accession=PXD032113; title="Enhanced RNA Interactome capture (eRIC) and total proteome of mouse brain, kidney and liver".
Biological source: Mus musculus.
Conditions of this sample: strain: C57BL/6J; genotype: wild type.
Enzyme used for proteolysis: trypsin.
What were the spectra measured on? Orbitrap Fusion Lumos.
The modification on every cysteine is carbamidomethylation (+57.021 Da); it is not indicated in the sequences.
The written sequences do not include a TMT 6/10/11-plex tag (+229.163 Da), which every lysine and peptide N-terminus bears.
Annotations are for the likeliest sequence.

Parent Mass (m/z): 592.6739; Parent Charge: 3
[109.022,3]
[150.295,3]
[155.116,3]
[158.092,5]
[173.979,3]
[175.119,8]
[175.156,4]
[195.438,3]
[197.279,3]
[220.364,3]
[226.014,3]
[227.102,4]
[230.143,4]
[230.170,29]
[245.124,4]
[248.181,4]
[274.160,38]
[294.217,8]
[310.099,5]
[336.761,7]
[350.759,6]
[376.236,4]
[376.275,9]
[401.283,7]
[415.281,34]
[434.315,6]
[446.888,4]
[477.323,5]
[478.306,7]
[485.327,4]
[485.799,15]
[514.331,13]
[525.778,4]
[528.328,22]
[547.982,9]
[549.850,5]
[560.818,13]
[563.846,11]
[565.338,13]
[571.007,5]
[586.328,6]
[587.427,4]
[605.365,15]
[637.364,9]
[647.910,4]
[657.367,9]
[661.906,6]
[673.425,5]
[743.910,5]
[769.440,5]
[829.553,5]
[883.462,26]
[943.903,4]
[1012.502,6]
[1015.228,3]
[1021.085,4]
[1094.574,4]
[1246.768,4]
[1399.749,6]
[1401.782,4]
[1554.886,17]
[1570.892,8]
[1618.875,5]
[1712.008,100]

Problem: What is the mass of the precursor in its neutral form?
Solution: A neutral mass of 1775.000 Da follows from (m/z − 1.00728) × 3.

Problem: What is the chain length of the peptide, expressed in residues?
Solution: It contains 11 residues.

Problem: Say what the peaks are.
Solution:
415.281  b3(2+)
230.170  tag ion
883.462  y8-CH4SO
528.328  b5(2+)
563.846  b6(2+)
657.367  y6-CH4SO
637.364  b7(2+)
294.217  b1(2+)
175.119  y1
586.328  y5-CH4SO
1012.502  y9-CH4SO
350.759  b2(2+)
158.092  y1-NH3
829.553  b3
587.427  b1
245.124  y2-NH3

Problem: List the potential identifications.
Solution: KIEPEAM(+15.99)LQSR
How sure: almost certain, 99%